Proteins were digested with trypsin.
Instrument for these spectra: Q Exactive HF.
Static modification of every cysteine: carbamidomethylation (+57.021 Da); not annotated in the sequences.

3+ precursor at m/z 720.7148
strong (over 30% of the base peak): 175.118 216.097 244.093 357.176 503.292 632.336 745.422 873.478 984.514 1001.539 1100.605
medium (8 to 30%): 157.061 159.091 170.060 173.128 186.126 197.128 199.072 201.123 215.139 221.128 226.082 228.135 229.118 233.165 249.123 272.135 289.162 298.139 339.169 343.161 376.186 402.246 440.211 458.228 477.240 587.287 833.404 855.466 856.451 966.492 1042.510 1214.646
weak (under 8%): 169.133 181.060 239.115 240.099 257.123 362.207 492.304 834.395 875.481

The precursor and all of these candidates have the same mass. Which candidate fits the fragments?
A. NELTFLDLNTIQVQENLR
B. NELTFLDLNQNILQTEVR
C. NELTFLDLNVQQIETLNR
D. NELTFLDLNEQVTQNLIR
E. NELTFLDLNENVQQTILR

C
Series b and y, matched ions: 8 for A, 9 for B, 14 for C, 7 for D and 7 for E.

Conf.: 0.99
Annotated peaks:
175.118  y(1)
197.128  internal LT-H2O
201.123  internal LD-CO
215.139  internal LT
216.097  a(2)
221.128  internal TF-CO
226.082  b(2)-H2O
228.135  internal LN
229.118  internal LD
244.093  b(2)
249.123  internal TF
257.123  internal QQ
272.135  y(2)-NH3
289.162  y(2)
339.169  b(3)-H2O
343.161  internal DLN
357.176  b(3)
362.207  internal LTF
376.186  internal FLD
402.246  y(3)
440.211  b(4)-H2O
458.228  b(4)
503.292  y(4)
587.287  b(5)-H2O
632.336  y(5)
745.422  y(6)
833.404  b(7)
855.466  y(7)-H2O
856.451  y(7)-NH3
873.478  y(7)
984.514  y(8)-NH3
1001.539  y(8)
1042.510  b(9)-H2O
1100.605  y(9)
1214.646  y(10)